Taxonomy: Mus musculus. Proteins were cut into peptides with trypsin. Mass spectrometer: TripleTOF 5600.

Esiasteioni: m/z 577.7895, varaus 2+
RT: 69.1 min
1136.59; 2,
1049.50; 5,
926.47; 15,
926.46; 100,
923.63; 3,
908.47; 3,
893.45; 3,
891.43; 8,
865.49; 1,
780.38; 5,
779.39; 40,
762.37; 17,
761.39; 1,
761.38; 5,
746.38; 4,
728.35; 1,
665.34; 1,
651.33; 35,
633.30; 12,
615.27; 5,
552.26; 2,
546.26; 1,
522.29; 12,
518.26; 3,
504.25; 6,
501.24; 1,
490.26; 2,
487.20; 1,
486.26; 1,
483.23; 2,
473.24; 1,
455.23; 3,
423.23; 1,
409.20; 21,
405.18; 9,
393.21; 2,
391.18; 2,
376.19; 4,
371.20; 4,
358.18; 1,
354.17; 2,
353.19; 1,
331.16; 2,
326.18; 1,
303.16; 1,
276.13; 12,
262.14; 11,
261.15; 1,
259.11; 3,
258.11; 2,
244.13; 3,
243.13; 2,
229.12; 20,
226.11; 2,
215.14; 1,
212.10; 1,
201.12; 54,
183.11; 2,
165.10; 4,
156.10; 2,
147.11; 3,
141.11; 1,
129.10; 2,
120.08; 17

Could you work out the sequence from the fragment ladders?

Precursor: m/z 577.7895; charge: 2+; neutral mass: 1153.564 Da.

Stepping through the y ions from the C-terminus, beginning from water plus a proton (19.018):
y1 147.11: +128.09 = K
y2 262.14: +115.03 = D
y3 409.20: +147.06 = F
y4 522.29: +113.09 = L/I
y5 651.33: +129.04 = E
y6 779.39: +128.06 = Q
y7 926.46: +147.07 = F
Beyond the last y ion, up to the whole peptide (MH+): 228.11 = a gap (could be D + L/I, or E + V, or M + P, in either order)

b ions: N-terminus first, starting mass one proton (1.007):
b2 229.12: +228.11 = a gap (could be D + L/I, or E + V, or M + P, in either order)
b4 504.25: +275.13 = a gap (could be F + Q, or K + M(+15.99), in either order)
b5 633.30: +129.05 = E
b6 746.38: +113.08 = L/I
b7 893.45: +147.07 = F
Final b -> MH+ less water: 243.11 = a gap (could be D + K, or G + W, in either order)

Reading, N- to C-terminus: [gap 228.11]FQELFDK (unresolved stretches are given as masses). I and L are not distinguished.

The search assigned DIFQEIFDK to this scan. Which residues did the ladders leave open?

228.11 Da is DI, whose residues add up to 228.111.
Its calculated mass is 1153.566 Da, and the precursor gives 1153.564.

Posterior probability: 0.99
Peak annotations:
926.46,y(7)
779.39,y(6)
651.33,y(5)
409.20,y(3)
229.12,b(2)
762.37,y(6)-NH3
522.29,y(4)
633.30,b(5)
276.13,FQ internal
262.14,y(2)
405.18,FQE internal
504.25,b(4)
615.27,b(5)-H2O
746.38,b(6)
518.26,IFQE internal
147.11,y(1)
893.45,b(7)
244.13,y(2)-H2O
258.11,QE internal
728.35,b(6)-H2O
761.39,y(6)-H2O